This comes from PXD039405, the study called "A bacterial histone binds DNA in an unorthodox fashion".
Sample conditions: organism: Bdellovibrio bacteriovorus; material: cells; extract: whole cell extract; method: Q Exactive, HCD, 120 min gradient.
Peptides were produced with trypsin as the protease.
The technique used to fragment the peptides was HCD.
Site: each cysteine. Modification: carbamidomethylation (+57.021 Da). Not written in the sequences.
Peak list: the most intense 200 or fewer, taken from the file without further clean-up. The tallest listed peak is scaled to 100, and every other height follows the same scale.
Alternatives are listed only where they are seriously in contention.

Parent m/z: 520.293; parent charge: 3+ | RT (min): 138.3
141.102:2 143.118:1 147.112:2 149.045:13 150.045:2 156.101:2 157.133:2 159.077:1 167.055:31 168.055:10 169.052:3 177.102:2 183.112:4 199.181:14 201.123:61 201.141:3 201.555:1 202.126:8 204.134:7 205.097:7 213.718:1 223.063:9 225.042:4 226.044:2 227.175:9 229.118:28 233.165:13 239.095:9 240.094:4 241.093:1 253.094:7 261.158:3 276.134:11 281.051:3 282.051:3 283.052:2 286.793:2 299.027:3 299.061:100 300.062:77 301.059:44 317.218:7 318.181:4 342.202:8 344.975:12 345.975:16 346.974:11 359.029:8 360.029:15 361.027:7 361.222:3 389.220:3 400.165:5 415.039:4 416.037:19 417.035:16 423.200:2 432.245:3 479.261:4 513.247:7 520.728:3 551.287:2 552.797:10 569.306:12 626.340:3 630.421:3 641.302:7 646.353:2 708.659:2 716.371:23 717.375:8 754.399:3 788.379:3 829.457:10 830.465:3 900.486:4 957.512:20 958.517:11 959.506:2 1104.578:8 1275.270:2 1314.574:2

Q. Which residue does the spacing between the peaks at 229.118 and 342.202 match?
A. Delta = 113.084; match: leucine or isoleucine (L/I) (residue mass 113.084).

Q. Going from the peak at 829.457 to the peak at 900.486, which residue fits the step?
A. The step is 71.029; alanine (A) has residue mass 71.037 and matches it.

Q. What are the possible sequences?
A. DLLLFGAIFHDIGK
Assignment confidence: very high
Alternatives: -

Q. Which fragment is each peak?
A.
mz,ion
147.112,y1+
201.123,a2+
202.126,a2+ isotope
204.134,y2+
229.118,b2+
276.134,int. FGA
317.218,y3+
318.181,int. LFG
342.202,b3+
389.220,int. LFGA
423.200,int. HDIG
432.245,y4+
479.261,y9++
513.247,int. IFHD
551.287,y5-H2O+
552.797,y10++
569.306,y5+
716.371,y6+
717.375,y6+ isotope
829.457,y7+
830.465,y7+ isotope
900.486,y8+
957.512,y9+
958.517,y9+ isotope
1104.578,y10+

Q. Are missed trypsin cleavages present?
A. None present.

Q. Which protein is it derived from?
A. HD family phosphohydrolase (AZI85_07715, A0A150WGB0, Bdellovibrio bacteriovorus), residues 186 to 199; it is shared, with other genes numbering 3.

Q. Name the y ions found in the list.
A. y1, y2, y3, y4, y5, y6, y7, y8, y9 and y10.

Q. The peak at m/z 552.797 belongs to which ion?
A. Ion y10++ is the peak at m/z 552.797: the last 10 residues (FGAIFHDIGK), charge 2+.